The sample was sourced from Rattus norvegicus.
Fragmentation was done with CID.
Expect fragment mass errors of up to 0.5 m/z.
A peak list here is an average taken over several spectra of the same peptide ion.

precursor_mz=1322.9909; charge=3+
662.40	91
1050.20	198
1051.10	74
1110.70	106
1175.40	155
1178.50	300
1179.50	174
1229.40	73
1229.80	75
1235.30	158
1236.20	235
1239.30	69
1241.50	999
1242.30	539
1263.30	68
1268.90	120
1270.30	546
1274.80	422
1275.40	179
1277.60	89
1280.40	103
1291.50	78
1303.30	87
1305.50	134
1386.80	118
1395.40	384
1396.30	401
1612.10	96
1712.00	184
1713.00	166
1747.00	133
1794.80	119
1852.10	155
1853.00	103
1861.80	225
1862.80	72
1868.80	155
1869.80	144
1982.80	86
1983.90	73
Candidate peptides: {"HKDVAEEISNYRPTIDTLHEQAGALPQAHAESPDVK": 0.90}
Modifications: none; Chemical formula: C171H268N50O59; Calculated monoisotopic mass: 3965.9508 Da; Backbone bonds with an ion: 13 of 35; Order taken from the database: K2-R12, P13-D16, T17-H19, P26-H29, A30-E31, S32-D34, V35-K36
Annotation: b34^3 (1241.50); b22^2 (1274.80); b25^2 (1395.40); y11 (1178.50); b34^2 (1861.80); y20^2 (1050.20); b31^2 (1712.00); y11 isotope (1179.50); b16 (1868.80); b20^2 (1175.40); b16 isotope (1869.80); b33-H2O^2 (1794.80); b19^2 (1110.70); b29^2 (1612.10); b6-H2O (662.40); y35^3 (1277.60); b23^2 (1303.30); y12 (1291.50); b21^2 (1239.30); y24^2 (1263.30)